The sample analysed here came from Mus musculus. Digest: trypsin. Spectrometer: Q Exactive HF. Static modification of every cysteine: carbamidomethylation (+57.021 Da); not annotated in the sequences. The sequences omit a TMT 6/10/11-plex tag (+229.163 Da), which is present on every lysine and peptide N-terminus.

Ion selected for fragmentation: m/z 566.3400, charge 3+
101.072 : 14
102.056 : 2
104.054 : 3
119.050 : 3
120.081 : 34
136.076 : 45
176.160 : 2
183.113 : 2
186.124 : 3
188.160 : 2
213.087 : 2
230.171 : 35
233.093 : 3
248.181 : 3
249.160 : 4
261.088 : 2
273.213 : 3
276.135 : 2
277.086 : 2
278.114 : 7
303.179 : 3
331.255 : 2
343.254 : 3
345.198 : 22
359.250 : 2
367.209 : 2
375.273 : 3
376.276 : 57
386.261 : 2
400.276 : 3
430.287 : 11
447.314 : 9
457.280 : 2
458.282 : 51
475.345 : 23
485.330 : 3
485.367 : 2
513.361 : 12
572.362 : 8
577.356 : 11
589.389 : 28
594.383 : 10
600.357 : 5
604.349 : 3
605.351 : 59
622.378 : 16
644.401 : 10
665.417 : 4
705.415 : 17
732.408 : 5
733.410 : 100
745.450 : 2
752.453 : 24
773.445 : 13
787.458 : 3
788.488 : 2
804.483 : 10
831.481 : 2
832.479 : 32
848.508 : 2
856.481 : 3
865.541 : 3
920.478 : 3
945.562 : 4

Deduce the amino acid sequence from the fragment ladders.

Precursor neutral mass is 1695.998 Da (m/z 566.3400, charge state 3+).

y ladder as read from the C-terminus, with water plus a proton (19.018) as the base:
y1 376.276: +357.258 = K(+229.16)
y2 475.345: +99.069 = V
y3 589.389: +114.044 = N
y4 752.453: +163.064 = Y
y5 865.541: +113.088 = L/I
Whole peptide (MH+) minus the last y ion: 831.46 = a gap, not read here

With a proton (1.007) as the starting point, the b ladder from the N-terminus reads:
b1 345.198: +344.191 = D with the terminal +229.16
b2 458.282: +113.084 = L/I
b3 605.351: +147.069 = F
b4 733.410: +128.059 = Q
b5 832.479: +99.069 = V
b6 945.562: +113.083 = L/I

The peptide DLFQVIYNVK is the match, with a theoretical mass of 1695.997 Da. Caveat: nothing in these steps tells L from I.

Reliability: 99%
Ion assignments: 101.072 = Q immonium, 120.081 = F immonium, 136.076 = Y immonium, 230.171 = tag ion, 276.135 = internal-FQ, 278.114 = internal-YN, 345.198 = b1, 359.250 = y1-NH3, 376.276 = y1, 430.287 = a2, 458.282 = b2, 475.345 = y2, 572.362 = y3-NH3, 577.356 = a3, 589.389 = y3, 605.351 = b3, 705.415 = a4, 733.410 = b4, 752.453 = y4, 804.483 = a5, 832.479 = b5, 848.508 = y5-NH3, 865.541 = y5, 945.562 = b6